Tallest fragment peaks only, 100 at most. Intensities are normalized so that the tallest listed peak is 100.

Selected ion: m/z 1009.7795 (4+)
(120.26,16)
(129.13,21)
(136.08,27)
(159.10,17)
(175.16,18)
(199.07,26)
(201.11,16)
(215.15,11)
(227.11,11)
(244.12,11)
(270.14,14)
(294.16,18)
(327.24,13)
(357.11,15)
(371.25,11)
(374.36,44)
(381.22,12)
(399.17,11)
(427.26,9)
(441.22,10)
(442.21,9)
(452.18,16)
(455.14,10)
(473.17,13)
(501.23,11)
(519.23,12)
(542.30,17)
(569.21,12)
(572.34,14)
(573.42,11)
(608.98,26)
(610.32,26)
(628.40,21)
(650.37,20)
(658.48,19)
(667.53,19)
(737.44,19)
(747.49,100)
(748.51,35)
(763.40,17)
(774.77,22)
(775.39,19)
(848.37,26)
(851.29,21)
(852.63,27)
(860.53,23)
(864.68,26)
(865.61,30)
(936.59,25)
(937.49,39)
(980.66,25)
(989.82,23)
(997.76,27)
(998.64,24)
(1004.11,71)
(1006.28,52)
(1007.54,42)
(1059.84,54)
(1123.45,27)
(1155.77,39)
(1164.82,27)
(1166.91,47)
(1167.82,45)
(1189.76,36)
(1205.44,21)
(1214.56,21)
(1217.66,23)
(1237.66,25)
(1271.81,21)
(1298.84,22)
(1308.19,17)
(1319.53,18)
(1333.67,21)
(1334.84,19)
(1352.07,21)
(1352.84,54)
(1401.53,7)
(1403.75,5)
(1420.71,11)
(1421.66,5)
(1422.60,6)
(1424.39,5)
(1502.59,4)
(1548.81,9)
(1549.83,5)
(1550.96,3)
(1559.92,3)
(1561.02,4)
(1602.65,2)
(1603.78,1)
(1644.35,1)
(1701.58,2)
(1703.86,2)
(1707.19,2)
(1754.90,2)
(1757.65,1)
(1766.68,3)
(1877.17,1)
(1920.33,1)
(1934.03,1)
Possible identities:
1) TPASLGPLGCVHTVPATTPAASPLTFPTLDDFIPPHLQR (very high, 99%)
Mods: none | Formula: C184H287N47O53S | Monoisotopic mass: 4035.0928 Da | Error: -1.0 ppm | Intensity explained: 41% | Bond coverage: 20 of 38 | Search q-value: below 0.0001 | Neutral mass: 4035.089 Da | Order not shown by the fragments: T1-P2, G6-P7, G9-T13, P15-T17, P19-A20, A21-S22, P23-T25, P27-L29, P35-Q38
Matched peaks: 120.26 F immonium | 175.16 y1 | 199.07 b2 | 270.14 b3 | 357.11 b4 | 374.36 y6²⁺ | 399.17 y3-NH3 | 452.18 b5-H2O | 650.37 y5 | 667.53 b14²⁺ | 737.44 b8 | 747.49 y6 | 748.51 y6 iso1 | 848.37 y14²⁺ | 852.63 b18²⁺ | 860.53 y7 | 936.59 b20²⁺ | 1004.11 y17²⁺ | 1007.54 y8 | 1166.91 y21²⁺ | 1189.76 y34³⁺ | 1217.66 y22²⁺ | 1237.66 y10 | 1333.67 b14 | 1334.84 b14 iso1 | 1352.07 y25²⁺ | 1401.53 y26²⁺ | 1548.81 y13 | 1549.83 y13 iso1 | 1703.86 b18 | 1707.19 y32²⁺

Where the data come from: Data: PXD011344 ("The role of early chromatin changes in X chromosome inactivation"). Organism(s): Mus musculus. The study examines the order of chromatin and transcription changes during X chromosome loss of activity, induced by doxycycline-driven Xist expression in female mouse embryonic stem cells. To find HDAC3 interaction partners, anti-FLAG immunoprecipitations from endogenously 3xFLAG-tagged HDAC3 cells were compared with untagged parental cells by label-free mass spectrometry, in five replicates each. Sample details: strain: TX1072 female embryonic stem cell line or derived clone; material: embryonic stem cell nuclear extract; extract: anti-FLAG immunoprecipitation, on-bead digest. Proteolysis: trypsin. Instrument and fragmentation method: Orbitrap Fusion, HCD. MS2 resolution: low (0.5 m/z tolerance).